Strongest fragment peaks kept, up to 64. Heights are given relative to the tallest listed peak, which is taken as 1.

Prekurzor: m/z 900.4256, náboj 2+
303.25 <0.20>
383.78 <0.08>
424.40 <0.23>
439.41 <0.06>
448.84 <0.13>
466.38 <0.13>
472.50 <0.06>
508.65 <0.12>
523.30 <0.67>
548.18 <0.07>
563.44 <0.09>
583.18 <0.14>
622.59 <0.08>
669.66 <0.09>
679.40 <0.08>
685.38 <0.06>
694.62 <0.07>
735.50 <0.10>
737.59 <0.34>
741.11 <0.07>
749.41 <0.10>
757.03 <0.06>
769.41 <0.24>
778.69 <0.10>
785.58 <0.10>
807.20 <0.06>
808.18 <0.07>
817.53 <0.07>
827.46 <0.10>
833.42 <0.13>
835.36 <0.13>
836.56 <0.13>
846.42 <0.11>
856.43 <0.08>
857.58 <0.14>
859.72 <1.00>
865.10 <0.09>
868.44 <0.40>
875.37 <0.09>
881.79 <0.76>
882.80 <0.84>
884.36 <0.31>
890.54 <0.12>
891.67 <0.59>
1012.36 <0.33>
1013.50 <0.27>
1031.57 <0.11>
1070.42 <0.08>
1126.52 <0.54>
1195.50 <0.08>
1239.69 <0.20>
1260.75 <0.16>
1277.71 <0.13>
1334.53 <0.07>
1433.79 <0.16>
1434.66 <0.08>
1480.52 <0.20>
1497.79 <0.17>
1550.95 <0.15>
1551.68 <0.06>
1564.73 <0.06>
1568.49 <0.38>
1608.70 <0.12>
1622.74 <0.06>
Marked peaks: 303.25 [y3] | 466.38 [y4] | 523.30 [y5] | 622.59 [y6] | 737.59 [y13 2+] | 769.41 [y7] | 827.46 [y15-H2O 2+] | 884.36 [y8] | 891.67 [prec-H2O 2+] | 1012.36 [y9] | 1031.57 [b9] | 1126.52 [y10] | 1239.69 [y11] | 1277.71 [b11] | 1334.53 [b12] | 1497.79 [b13] | 1551.68 [b14-NH3] | 1568.49 [b14] | 1608.70 [b15-NH3]
Shortlist: {"QVVSM(+15.99)LNQDM(+15.99)VGYAGR": "very strong, 99%"}
PTMs: oxidation on M5 and oxidation on M10
Elemental formula: C74H122N22O26S2
Error: +1.4 ppm
Explained intensity: 39%
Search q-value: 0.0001
Neutral mass: 1798.837 Da

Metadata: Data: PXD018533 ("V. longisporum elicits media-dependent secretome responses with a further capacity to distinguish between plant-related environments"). The sample is from Verticillium longisporum. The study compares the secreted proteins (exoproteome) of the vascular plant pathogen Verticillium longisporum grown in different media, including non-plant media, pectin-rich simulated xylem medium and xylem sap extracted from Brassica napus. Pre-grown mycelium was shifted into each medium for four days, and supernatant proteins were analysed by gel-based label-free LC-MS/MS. Recorded for this sample: strain: Vl43; material: culture supernatant (exoproteome); medium: simulated xylem medium; time: 4 days in test medium after 4 days pre-culture. enzyme=trypsin. Fragmentation was carried out by CID, with LTQ Orbitrap Velos as the instrument. Low-resolution MS/MS; allow 0.5 m/z on fragment masses.